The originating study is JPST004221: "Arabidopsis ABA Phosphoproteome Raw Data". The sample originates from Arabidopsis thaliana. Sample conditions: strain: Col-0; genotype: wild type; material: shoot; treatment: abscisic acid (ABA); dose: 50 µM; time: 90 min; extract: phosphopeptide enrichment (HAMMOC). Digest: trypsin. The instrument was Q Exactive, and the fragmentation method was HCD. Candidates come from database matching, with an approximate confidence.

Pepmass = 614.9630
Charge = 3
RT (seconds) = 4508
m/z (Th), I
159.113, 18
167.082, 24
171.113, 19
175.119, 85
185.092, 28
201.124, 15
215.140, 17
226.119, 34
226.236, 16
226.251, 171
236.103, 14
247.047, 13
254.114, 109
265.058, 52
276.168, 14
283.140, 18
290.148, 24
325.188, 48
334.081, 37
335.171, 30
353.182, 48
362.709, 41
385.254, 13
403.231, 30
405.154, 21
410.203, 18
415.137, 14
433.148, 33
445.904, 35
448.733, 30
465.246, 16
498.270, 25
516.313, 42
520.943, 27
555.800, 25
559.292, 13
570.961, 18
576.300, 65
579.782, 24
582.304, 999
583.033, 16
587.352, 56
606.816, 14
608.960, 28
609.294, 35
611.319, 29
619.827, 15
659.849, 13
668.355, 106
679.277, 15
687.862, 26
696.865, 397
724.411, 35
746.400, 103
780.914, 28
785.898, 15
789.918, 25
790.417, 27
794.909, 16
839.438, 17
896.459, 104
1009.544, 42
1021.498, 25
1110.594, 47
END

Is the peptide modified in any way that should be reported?
Yes: phosphorylation on S1.

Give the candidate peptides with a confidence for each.
S(ph)PSVGPQTLGDHAILDR
Posterior probability: 98%

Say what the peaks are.
167.082 [b_2-H3PO4], 171.113 [internal LG], 175.119 [y_1], 185.092 [internal PS], 215.140 [internal TL], 226.119 [internal PQ], 247.047 [b_2-H2O], 254.114 [b_3-H3PO4], 265.058 [b_2], 283.140 [internal GPQ], 290.148 [y_2], 334.081 [b_3-H2O], 353.182 [b_4-H3PO4], 362.709 [y_6^2+], 403.231 [y_3], 410.203 [b_5-H3PO4], 433.148 [b_4-H2O], 448.733 [y_8^2+], 516.313 [y_4], 555.800 [y_10^2+], 579.782 [b_12-H3PO4^2+], 582.304 [p-H3PO4^3+], 587.352 [y_5], 608.960 [p-H2O^3+], 609.294 [p-NH3^3+], 611.319 [y_11-NH3^2+], 619.827 [y_11^2+], 668.355 [y_12^2+], 687.862 [y_13-H2O^2+], 696.865 [y_13^2+], 724.411 [y_6], 746.400 [y_14^2+], 780.914 [y_15-H2O^2+], 785.898 [b_16-H3PO4^2+], 789.918 [y_15^2+], 790.417 [y_15^2+ isotope], 839.438 [y_7], 896.459 [y_8], 1009.544 [y_9], 1021.498 [b_11-H3PO4], 1110.594 [y_10]

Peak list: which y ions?
y1, y2, y3, y4, y5, y6, y7, y8, y9, y10, y11, y12, y13, y14 and y15.

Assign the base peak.
Peak m/z 582.304 -> p-H3PO4^3+: the whole peptide after loss of phosphoric acid.

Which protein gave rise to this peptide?
Protein PHYTOCHROME-DEPENDENT LATE-FLOWERING (PHL, F4IDB2), residues 641 to 657; the same sequence is also encoded elsewhere (other genes: 4).

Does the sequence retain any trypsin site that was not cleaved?
None present.